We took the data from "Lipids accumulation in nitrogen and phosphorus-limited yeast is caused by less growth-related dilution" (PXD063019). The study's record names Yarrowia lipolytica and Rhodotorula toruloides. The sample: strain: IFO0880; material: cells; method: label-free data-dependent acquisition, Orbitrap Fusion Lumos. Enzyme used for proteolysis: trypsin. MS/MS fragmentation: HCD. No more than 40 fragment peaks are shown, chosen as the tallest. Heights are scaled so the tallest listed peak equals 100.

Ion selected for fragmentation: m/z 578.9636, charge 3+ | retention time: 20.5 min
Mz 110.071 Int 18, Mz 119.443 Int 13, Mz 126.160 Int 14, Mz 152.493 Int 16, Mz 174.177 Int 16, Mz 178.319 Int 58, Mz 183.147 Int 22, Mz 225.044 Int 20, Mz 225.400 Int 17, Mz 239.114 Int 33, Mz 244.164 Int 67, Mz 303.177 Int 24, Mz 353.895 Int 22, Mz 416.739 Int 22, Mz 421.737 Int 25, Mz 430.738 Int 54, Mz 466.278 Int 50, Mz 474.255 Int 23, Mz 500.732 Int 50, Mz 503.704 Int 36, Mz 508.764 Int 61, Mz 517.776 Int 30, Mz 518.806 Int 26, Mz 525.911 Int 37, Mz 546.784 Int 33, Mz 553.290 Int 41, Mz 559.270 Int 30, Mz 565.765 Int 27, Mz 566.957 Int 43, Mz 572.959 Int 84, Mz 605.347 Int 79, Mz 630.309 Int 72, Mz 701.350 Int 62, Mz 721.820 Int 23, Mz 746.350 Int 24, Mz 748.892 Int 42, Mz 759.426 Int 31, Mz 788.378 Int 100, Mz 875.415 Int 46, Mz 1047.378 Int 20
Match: THRPLPGTSSAAADEPK
Assignment confidence: 99%
Monoisotopic mass: 1733.8697 Da
Matched intensity: 64%
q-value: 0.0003
Precursor neutral mass: 1733.869 Da
Stretches of unproven order: T1-H2, R3-L5, P6-G7, A13-E15, P16-K17
Fragment ions: 110.071 (imm H), 239.114 (b2), 244.164 (y2), 303.177 (b5^2), 421.737 (b8-H2O^2), 430.738 (b8^2), 474.255 (b9^2), 508.764 (b10-H2O^2), 517.776 (b10^2), 553.290 (b11^2), 559.270 (y5), 565.765 (y12^2), 572.959 (precursor-H2O^3), 605.347 (b5), 630.309 (y6), 701.350 (y7), 746.350 (b15^2), 748.892 (y15^2), 759.426 (b7), 788.378 (y8), 875.415 (y9)